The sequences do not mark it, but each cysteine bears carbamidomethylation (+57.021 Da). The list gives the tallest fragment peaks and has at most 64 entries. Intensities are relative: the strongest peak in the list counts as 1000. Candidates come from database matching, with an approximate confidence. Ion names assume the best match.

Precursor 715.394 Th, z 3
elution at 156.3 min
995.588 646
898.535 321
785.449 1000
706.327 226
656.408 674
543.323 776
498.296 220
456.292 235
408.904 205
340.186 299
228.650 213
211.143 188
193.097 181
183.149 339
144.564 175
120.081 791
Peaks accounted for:
456.292: y4
228.650: y4++
543.323: y5 +S
656.408: y6 +I
785.449: y7 +E
898.535: y8 +I
995.588: y9 +P
498.296: y9++
183.149: internal-PI-CO
211.143: internal-PI
340.186: internal-PIE
120.081: imm F
Interpretation: LIDPTFVTDFPIEISPLAR (90%)
PTMs: none | Elemental formula: C101H158N22O29 | Monoisotopic mass: 2143.1565 Da | Matched intensity: 88% | Bond coverage: 6 of 18 | Order not fixed by the main ion series: L1-F10, P16-R19

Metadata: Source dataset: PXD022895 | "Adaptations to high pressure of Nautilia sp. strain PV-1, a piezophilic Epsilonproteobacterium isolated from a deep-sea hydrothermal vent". The biological source of the sample is Nautilia sp. PV-1. The sample: strain: PV-1; material: cells; genome: NZ_CP026530. The protease used was trypsin. The measurements were made on Q Exactive HF.